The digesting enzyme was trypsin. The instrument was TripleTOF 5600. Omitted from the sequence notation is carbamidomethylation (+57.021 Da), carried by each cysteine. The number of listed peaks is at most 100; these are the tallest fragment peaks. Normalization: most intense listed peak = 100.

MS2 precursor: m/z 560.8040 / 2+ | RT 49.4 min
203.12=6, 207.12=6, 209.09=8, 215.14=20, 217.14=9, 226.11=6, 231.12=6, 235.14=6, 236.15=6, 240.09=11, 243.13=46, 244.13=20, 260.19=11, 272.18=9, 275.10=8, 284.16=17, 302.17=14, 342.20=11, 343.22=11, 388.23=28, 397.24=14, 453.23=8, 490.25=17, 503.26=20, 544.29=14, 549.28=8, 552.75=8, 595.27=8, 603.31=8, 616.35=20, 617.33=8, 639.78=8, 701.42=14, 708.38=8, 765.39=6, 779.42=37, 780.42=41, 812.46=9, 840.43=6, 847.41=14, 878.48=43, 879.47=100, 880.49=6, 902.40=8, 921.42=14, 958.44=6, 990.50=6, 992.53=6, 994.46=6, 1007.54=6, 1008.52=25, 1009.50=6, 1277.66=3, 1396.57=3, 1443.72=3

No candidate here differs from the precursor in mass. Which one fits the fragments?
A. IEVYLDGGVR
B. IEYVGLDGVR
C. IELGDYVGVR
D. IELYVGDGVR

A: IEVYLDGGVR. The counts of b and y ions that match are 8 for A, 4 for B, 5 for C and 5 for D.

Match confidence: 99%
Ion assignments: {"b2": 243.13, "y8": 878.48, "y7": 779.42, "y4": 388.23, "y6": 616.35, "a2": 215.14, "y5": 503.26, "b8": 847.41, "b3": 342.20, "y9-NH3": 990.50}